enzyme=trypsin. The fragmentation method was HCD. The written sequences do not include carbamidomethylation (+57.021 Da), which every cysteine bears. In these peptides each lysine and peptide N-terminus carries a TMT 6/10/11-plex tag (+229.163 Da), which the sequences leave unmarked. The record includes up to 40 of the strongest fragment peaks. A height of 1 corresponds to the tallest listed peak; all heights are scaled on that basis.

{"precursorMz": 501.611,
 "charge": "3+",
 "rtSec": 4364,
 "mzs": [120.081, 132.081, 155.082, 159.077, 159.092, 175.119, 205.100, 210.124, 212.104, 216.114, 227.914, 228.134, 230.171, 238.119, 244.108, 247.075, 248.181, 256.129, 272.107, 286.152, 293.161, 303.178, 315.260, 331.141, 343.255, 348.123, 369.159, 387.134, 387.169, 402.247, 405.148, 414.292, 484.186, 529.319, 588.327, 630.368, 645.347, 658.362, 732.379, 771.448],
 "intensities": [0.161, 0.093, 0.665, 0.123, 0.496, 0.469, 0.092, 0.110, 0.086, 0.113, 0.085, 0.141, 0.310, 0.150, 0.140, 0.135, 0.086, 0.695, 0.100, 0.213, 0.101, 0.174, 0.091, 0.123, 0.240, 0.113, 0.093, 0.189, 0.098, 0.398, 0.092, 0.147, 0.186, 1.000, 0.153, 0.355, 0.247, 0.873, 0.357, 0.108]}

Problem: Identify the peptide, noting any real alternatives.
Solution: LADELSGWVQR (secure, 99%)

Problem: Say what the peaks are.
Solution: 529.319 (b3), 658.362 (b4), 159.092 (imm(W)), 175.119 (y1), 402.247 (y3), 732.379 (y6), 630.368 (a4), 230.171 (intact tag), 645.347 (y5), 343.255 (b1), 286.152 (y2-NH3), 303.178 (y2), 588.327 (y4), 414.292 (b2), 228.134 (VQ internal), 244.108 (GW internal), 331.141 (SGW internal), 216.114 (GW-CO internal), 771.448 (b5), 315.260 (a1)

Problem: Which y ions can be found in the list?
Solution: y1, y2, y3, y4, y5 and y6.